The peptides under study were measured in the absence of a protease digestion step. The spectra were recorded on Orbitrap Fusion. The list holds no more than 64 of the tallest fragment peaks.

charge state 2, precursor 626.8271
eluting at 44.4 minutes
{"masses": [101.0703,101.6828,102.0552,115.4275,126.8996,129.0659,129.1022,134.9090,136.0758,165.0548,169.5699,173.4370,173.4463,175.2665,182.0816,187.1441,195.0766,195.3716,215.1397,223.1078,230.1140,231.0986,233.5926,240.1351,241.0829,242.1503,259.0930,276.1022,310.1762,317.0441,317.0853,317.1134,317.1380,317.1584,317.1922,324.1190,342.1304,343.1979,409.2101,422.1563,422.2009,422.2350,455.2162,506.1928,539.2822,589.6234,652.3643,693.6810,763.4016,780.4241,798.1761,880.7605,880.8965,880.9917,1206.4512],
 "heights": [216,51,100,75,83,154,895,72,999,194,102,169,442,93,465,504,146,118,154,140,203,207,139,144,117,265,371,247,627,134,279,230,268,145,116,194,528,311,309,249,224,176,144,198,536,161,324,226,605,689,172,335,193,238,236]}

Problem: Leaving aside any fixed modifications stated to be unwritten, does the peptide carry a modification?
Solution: No, none.

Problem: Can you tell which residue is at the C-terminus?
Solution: Tyrosine, written Y.

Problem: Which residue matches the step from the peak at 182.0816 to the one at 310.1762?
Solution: The step is 128.0946; lysine (K) has residue mass 128.0950 and matches it.

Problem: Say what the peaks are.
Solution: 182.08 [y1] | 310.18 [y2] | 539.28 [y4] | 652.36 [y5] | 780.42 [y6] | 259.09 [b2] | 763.40 [y6-NH3] | 241.08 [b2-H2O] | 342.13 [b3-H2O] | 455.22 [b4-H2O] | 102.06 [a1] | 231.10 [a2] | 343.20 [internal TIQ] | 101.07 [imm Q] | 136.08 [imm Y]

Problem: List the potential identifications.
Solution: EETIQITQKY, probability 99%